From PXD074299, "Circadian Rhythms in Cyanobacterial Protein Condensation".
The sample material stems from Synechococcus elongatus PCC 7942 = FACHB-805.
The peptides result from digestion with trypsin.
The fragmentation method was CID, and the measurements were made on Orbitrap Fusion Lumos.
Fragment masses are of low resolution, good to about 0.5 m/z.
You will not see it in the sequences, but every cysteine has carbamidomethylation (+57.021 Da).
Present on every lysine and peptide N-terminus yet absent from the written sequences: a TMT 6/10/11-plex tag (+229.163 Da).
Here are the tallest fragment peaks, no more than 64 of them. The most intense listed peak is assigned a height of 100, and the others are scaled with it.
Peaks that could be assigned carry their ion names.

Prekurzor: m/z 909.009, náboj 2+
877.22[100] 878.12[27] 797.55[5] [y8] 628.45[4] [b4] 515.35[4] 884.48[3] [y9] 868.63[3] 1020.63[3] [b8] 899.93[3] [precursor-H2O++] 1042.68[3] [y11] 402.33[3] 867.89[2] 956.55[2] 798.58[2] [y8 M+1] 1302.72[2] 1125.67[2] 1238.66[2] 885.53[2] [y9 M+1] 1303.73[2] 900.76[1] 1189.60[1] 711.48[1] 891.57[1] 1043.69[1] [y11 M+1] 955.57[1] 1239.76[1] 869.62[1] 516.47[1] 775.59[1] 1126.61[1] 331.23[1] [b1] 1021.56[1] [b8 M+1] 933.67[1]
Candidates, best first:
1. TAILM[Oxidation]SASPGQLGGLR - secure, 99%
PTMs: oxidation on M5
Elemental formula: C75[13C]4H138N21[15N]O24S
Calculated monoisotopic mass: 1816.0080 Da
Explained intensity: 15%
Cleavages seen: 5 of 15
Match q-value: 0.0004
Observed mass: 1816.003 Da
Order taken from the database: A2-L4, S6-A7, P9-R16